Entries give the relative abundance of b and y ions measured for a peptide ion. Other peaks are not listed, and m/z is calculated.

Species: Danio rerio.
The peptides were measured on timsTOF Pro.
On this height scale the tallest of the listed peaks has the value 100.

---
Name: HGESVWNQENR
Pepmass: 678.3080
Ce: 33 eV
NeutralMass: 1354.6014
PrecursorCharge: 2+
data:
- x: 195.088
  height: 31.4
  ion: "b2"
- x: 289.162
  height: 50.0
  ion: "y2"
- x: 324.130
  height: 100.0
  ion: "b3"
- x: 411.162
  height: 74.3
  ion: "b4"
- x: 418.204
  height: 52.9
  ion: "y3"
- x: 510.231
  height: 38.6
  ion: "b5"
- x: 546.263
  height: 44.3
  ion: "y4"
- x: 660.306
  height: 88.6
  ion: "y5"
- x: 696.310
  height: 48.6
  ion: "b6"
- x: 810.353
  height: 12.9
  ion: "b7"
- x: 846.385
  height: 77.1
  ion: "y6"
- x: 938.411
  height: 68.6
  ion: "b8"
- x: 945.454
  height: 34.3
  ion: "y7"
- x: 1032.486
  height: 68.6
  ion: "y8"
- x: 1067.454
  height: 14.3
  ion: "b9"
- x: 1161.528
  height: 12.9
  ion: "y9"
- x: 1218.550
  height: 78.6
  ion: "y10"

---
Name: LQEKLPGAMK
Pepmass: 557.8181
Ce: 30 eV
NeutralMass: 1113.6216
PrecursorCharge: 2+
data:
- x: 242.150
  height: 7.0
  ion: "b2"
- x: 278.153
  height: 16.0
  ion: "y2"
- x: 349.190
  height: 6.5
  ion: "y3"
- x: 371.193
  height: 10.6
  ion: "b3"
- x: 406.212
  height: 9.9
  ion: "y4"
- x: 499.287
  height: 4.5
  ion: "b4"
- x: 503.265
  height: 100.0
  ion: "y5"
- x: 612.372
  height: 11.0
  ion: "b5"
- x: 616.349
  height: 19.8
  ion: "y6"
- x: 709.424
  height: 1.2
  ion: "b6"
- x: 744.444
  height: 14.2
  ion: "y7"
- x: 766.446
  height: 5.3
  ion: "b7"
- x: 837.483
  height: 16.0
  ion: "b8"
- x: 873.486
  height: 23.2
  ion: "y8"
- x: 968.523
  height: 3.1
  ion: "b9"
- x: 1001.545
  height: 4.7
  ion: "y9"

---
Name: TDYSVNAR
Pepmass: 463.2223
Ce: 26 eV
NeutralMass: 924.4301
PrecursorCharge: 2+
data:
- x: 217.082
  height: 6.8
  ion: "b2"
- x: 246.156
  height: 8.0
  ion: "y2"
- x: 360.199
  height: 4.9
  ion: "y3"
- x: 380.145
  height: 7.4
  ion: "b3"
- x: 459.267
  height: 59.5
  ion: "y4"
- x: 467.177
  height: 6.6
  ion: "b4"
- x: 546.299
  height: 100.0
  ion: "y5"
- x: 709.363
  height: 63.2
  ion: "y6"
- x: 824.390
  height: 20.0
  ion: "y7"

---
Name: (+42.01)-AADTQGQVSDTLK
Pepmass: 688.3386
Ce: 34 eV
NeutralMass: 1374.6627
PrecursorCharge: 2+
data:
- x: 260.197
  height: 51.2
  ion: "y2"
- x: 300.119
  height: 100.0
  ion: "b3"
- x: 361.245
  height: 56.1
  ion: "y3"
- x: 401.167
  height: 46.3
  ion: "b4"
- x: 476.271
  height: 45.1
  ion: "y4"
- x: 529.225
  height: 42.7
  ion: "b5"
- x: 563.304
  height: 24.4
  ion: "y5"
- x: 586.247
  height: 23.2
  ion: "b6"
- x: 662.372
  height: 85.4
  ion: "y6"
- x: 714.305
  height: 40.2
  ion: "b7"
- x: 790.430
  height: 29.3
  ion: "y7"
- x: 813.374
  height: 57.3
  ion: "b8"
- x: 847.452
  height: 79.2
  ion: "y8"
- x: 975.511
  height: 59.8
  ion: "y9"
- x: 1076.558
  height: 58.5
  ion: "y10"

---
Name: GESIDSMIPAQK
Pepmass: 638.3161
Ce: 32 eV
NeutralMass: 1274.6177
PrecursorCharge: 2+
data:
- x: 187.071
  height: 1.5
  ion: "b2"
- x: 274.103
  height: 11.4
  ion: "b3"
- x: 275.171
  height: 4.8
  ion: "y2"
- x: 346.208
  height: 5.3
  ion: "y3"
- x: 387.187
  height: 3.3
  ion: "b4"
- x: 443.261
  height: 100.0
  ion: "y4"
- x: 502.214
  height: 1.5
  ion: "b5"
- x: 556.345
  height: 8.3
  ion: "y5"
- x: 589.246
  height: 2.2
  ion: "b6"
- x: 687.386
  height: 1.1
  ion: "y6"
- x: 720.287
  height: 0.7
  ion: "b7"
- x: 774.418
  height: 1.9
  ion: "y7"
- x: 833.371
  height: 0.8
  ion: "b8"
- x: 889.445
  height: 13.1
  ion: "y8"
- x: 1001.461
  height: 1.4
  ion: "b10"
- x: 1002.529
  height: 1.6
  ion: "y9"
- x: 1089.561
  height: 0.8
  ion: "y10"

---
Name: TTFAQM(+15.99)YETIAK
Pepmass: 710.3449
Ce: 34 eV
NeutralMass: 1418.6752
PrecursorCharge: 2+
data:
- x: 218.150
  height: 70.3
  ion: "y2"
- x: 331.234
  height: 55.4
  ion: "y3"
- x: 350.171
  height: 29.7
  ion: "b3"
- x: 421.208
  height: 100.0
  ion: "b4"
- x: 432.282
  height: 47.3
  ion: "y4"
- x: 549.267
  height: 52.7
  ion: "b5"
- x: 561.324
  height: 86.5
  ion: "y5"
- x: 696.302
  height: 28.4
  ion: "b6"
- x: 724.388
  height: 52.7
  ion: "y6"
- x: 871.423
  height: 31.1
  ion: "y7"
- x: 988.408
  height: 12.2
  ion: "b8"
- x: 999.482
  height: 35.1
  ion: "y8"
- x: 1070.519
  height: 37.8
  ion: "y9"
- x: 1217.587
  height: 31.1
  ion: "y10"

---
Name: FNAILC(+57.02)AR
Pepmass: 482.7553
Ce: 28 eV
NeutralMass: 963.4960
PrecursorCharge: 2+
data:
- x: 246.156
  height: 5.8
  ion: "y2"
- x: 262.119
  height: 27.3
  ion: "b2"
- x: 333.156
  height: 29.3
  ion: "b3"
- x: 406.187
  height: 28.7
  ion: "y3"
- x: 446.240
  height: 10.6
  ion: "b4"
- x: 519.271
  height: 100.0
  ion: "y4"
- x: 559.324
  height: 4.8
  ion: "b5"
- x: 632.355
  height: 20.3
  ion: "y5"
- x: 703.392
  height: 14.5
  ion: "y6"
- x: 719.354
  height: 4.7
  ion: "b6"
- x: 817.435
  height: 15.2
  ion: "y7"

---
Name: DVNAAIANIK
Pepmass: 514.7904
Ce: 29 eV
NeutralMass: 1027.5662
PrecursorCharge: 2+
data:
- x: 215.103
  height: 31.8
  ion: "b2"
- x: 260.197
  height: 80.3
  ion: "y2"
- x: 329.146
  height: 84.9
  ion: "b3"
- x: 374.240
  height: 71.2
  ion: "y3"
- x: 400.183
  height: 43.9
  ion: "b4"
- x: 445.277
  height: 60.6
  ion: "y4"
- x: 471.220
  height: 15.1
  ion: "b5"
- x: 558.361
  height: 36.4
  ion: "y5"
- x: 584.304
  height: 34.8
  ion: "b6"
- x: 629.398
  height: 100.0
  ion: "y6"
- x: 700.435
  height: 45.5
  ion: "y7"
- x: 769.384
  height: 31.8
  ion: "b8"
- x: 814.478
  height: 47.0
  ion: "y8"

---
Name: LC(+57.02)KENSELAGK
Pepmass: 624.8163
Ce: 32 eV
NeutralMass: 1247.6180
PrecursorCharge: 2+
data:
- x: 204.134
  height: 23.7
  ion: "y2"
- x: 274.122
  height: 60.8
  ion: "b2"
- x: 275.171
  height: 28.9
  ion: "y3"
- x: 388.255
  height: 59.8
  ion: "y4"
- x: 402.217
  height: 39.2
  ion: "b3"
- x: 517.298
  height: 24.7
  ion: "y5"
- x: 531.260
  height: 37.1
  ion: "b4"
- x: 604.330
  height: 38.1
  ion: "y6"
- x: 645.302
  height: 26.8
  ion: "b5"
- x: 718.373
  height: 100.0
  ion: "y7"
- x: 732.334
  height: 33.0
  ion: "b6"
- x: 847.416
  height: 94.8
  ion: "y8"
- x: 861.377
  height: 37.1
  ion: "b7"
- x: 974.461
  height: 9.3
  ion: "b8"
- x: 975.511
  height: 42.3
  ion: "y9"
- x: 1045.498
  height: 39.2
  ion: "b9"
- x: 1135.541
  height: 9.3
  ion: "y10"

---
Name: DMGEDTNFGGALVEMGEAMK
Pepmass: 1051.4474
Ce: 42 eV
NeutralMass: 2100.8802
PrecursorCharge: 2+
data:
- x: 247.075
  height: 50.5
  ion: "b2"
- x: 278.153
  height: 29.5
  ion: "y2"
- x: 304.096
  height: 48.6
  ion: "b3"
- x: 349.190
  height: 100.0
  ion: "y3"
- x: 433.139
  height: 32.4
  ion: "b4"
- x: 478.233
  height: 56.2
  ion: "y4"
- x: 535.254
  height: 60.0
  ion: "y5"
- x: 548.166
  height: 29.5
  ion: "b5"
- x: 649.213
  height: 46.7
  ion: "b6"
- x: 666.295
  height: 24.8
  ion: "y6"
- x: 763.256
  height: 48.6
  ion: "b7"
- x: 795.338
  height: 25.7
  ion: "y7"
- x: 894.406
  height: 37.1
  ion: "y8"
- x: 910.325
  height: 19.0
  ion: "b8"
- x: 967.346
  height: 21.9
  ion: "b9"
- x: 1007.490
  height: 19.0
  ion: "y9"
- x: 1078.527
  height: 23.8
  ion: "y10"
- x: 1095.405
  height: 48.6
  ion: "b11"
- x: 1135.549
  height: 8.6
  ion: "y11"
- x: 1192.570
  height: 24.8
  ion: "y12"
- x: 1208.489
  height: 40.0
  ion: "b12"
- x: 1307.557
  height: 8.6
  ion: "b13"
- x: 1453.681
  height: 17.1
  ion: "y14"

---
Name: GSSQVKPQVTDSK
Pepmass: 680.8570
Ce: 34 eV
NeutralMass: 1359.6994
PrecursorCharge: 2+
data:
- x: 234.145
  height: 30.4
  ion: "y2"
- x: 349.172
  height: 85.5
  ion: "y3"
- x: 360.151
  height: 50.7
  ion: "b4"
- x: 450.219
  height: 58.0
  ion: "y4"
- x: 459.220
  height: 68.1
  ion: "b5"
- x: 549.288
  height: 46.4
  ion: "y5"
- x: 587.315
  height: 31.9
  ion: "b6"
- x: 677.346
  height: 15.9
  ion: "y6"
- x: 684.367
  height: 26.1
  ion: "b7"
- x: 774.399
  height: 89.8
  ion: "y7"
- x: 812.426
  height: 26.1
  ion: "b8"
- x: 902.494
  height: 73.9
  ion: "y8"
- x: 911.495
  height: 14.5
  ion: "b9"
- x: 1001.563
  height: 100.0
  ion: "y9"
- x: 1012.542
  height: 14.5
  ion: "b10"
- x: 1127.569
  height: 13.0
  ion: "b11"
- x: 1129.621
  height: 85.5
  ion: "y10"
- x: 1216.653
  height: 58.0
  ion: "y11"

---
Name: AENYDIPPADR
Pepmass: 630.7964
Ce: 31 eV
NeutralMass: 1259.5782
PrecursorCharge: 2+
data:
- x: 290.146
  height: 36.1
  ion: "y2"
- x: 315.130
  height: 64.7
  ion: "b3"
- x: 361.183
  height: 16.4
  ion: "y3"
- x: 458.236
  height: 22.1
  ion: "y4"
- x: 478.193
  height: 16.4
  ion: "b4"
- x: 555.289
  height: 100.0
  ion: "y5"
- x: 593.220
  height: 34.4
  ion: "b5"
- x: 668.373
  height: 42.6
  ion: "y6"
- x: 706.304
  height: 27.1
  ion: "b6"
- x: 783.400
  height: 54.1
  ion: "y7"
- x: 946.463
  height: 25.4
  ion: "y8"
- x: 1060.506
  height: 18.0
  ion: "y9"

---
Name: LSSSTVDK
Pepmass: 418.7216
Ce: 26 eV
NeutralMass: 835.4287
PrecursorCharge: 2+
data:
- x: 262.140
  height: 15.7
  ion: "y2"
- x: 462.256
  height: 7.2
  ion: "y4"
- x: 549.288
  height: 26.5
  ion: "y5"
- x: 636.320
  height: 100.0
  ion: "y6"
- x: 690.330
  height: 6.0
  ion: "b7"
- x: 723.352
  height: 40.4
  ion: "y7"

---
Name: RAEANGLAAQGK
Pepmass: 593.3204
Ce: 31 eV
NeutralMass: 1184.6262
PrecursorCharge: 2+
data:
- x: 204.134
  height: 43.5
  ion: "y2"
- x: 332.193
  height: 45.5
  ion: "y3"
- x: 357.188
  height: 24.0
  ion: "b3"
- x: 403.230
  height: 29.2
  ion: "y4"
- x: 428.225
  height: 13.6
  ion: "b4"
- x: 474.267
  height: 30.5
  ion: "y5"
- x: 542.268
  height: 13.0
  ion: "b5"
- x: 587.351
  height: 5.8
  ion: "y6"
- x: 599.290
  height: 14.3
  ion: "b6"
- x: 644.373
  height: 16.2
  ion: "y7"
- x: 712.374
  height: 53.2
  ion: "b7"
- x: 758.416
  height: 6.5
  ion: "y8"
- x: 783.411
  height: 24.7
  ion: "b8"
- x: 829.453
  height: 15.6
  ion: "y9"
- x: 854.448
  height: 100.0
  ion: "b9"
- x: 982.506
  height: 14.9
  ion: "b10"
- x: 1039.528
  height: 13.6
  ion: "b11"